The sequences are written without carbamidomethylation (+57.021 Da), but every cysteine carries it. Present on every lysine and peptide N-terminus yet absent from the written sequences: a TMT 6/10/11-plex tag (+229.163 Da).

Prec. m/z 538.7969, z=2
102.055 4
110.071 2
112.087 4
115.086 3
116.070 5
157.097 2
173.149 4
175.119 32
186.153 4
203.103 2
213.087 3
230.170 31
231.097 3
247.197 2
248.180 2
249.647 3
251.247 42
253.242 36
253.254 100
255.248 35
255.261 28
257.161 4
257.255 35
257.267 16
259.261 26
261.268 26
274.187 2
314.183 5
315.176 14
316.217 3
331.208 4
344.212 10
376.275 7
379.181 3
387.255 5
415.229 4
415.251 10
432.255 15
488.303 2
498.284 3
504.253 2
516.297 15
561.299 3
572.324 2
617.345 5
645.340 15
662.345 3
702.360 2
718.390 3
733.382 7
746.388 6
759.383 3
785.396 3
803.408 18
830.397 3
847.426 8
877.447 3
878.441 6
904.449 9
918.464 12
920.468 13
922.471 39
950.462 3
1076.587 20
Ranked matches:
#1 NATETGVR [99%]
Theoretical neutral mass: 1075.5825 Da
Precursor mass error: -3.0 ppm
Matched intensity: 32%
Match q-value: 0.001
Precursor neutral mass: 1075.579 Da
Order not shown by the fragments: none
Fragment matches: 102.055 -> imm. E | 112.087 -> imm. R-NH3 | 175.119 -> y(1) | 230.170 -> intact tag | 257.161 -> y(2)-NH3 | 274.187 -> y(2) | 314.183 -> y(3)-NH3 | 316.217 -> a(1) | 331.208 -> y(3) | 344.212 -> b(1) | 387.255 -> a(2) | 415.229 -> y(4)-NH3 | 415.251 -> b(2) | 432.255 -> y(4) | 488.303 -> a(3) | 498.284 -> b(3)-H2O | 516.297 -> b(3) | 561.299 -> y(5) | 617.345 -> a(4) | 645.340 -> b(4) | 662.345 -> y(6) | 718.390 -> a(5) | 733.382 -> y(7) | 746.388 -> b(5) | 785.396 -> b(6)-H2O | 803.408 -> b(6) | 1076.587 -> parent

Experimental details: Organism: Mytilus galloprovincialis. Sample conditions: material: oocytes; multiplexed conditions: seawater control, DMSO 1.5 M, ethylene glycol 1.5 M, each cryoprotectant with flash freezing or monitored slow freezing; fraction: 1. Enzyme: trypsin. Run on LTQ Orbitrap Elite.